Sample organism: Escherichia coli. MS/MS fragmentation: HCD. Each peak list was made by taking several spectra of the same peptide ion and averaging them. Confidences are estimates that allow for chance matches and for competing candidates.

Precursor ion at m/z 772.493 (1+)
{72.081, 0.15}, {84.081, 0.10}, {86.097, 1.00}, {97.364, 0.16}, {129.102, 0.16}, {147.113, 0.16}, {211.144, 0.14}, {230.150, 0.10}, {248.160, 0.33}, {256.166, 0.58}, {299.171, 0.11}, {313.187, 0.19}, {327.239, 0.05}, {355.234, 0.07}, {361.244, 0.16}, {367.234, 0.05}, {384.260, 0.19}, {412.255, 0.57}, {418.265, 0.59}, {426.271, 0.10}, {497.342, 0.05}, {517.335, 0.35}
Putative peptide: AAIVGLTK
How sure: 99%
Molecular formula: C35H65N9O10 | Calculated monoisotopic mass: 771.4854 Da | Share of listed intensity explained: 85% | From protein: Oxidoreductase UcpA (ucpA, P37440) | Location: 160-167 | Taxon: Escherichia coli | Residues whose order the peaks leave open: A1-I3
Peak labels: 72.081 -> Imm-V | 84.081 -> Imm-K-NH3 | 86.097 -> Imm-L/I | 129.102 -> y1-H2O | 147.113 -> y1 | 230.150 -> y2-H2O | 248.160 -> y2 | 256.166 -> b3 | 327.239 -> a4 | 355.234 -> b4 | 361.244 -> y3 | 384.260 -> a5 | 412.255 -> b5 | 418.265 -> y4 | 517.335 -> y5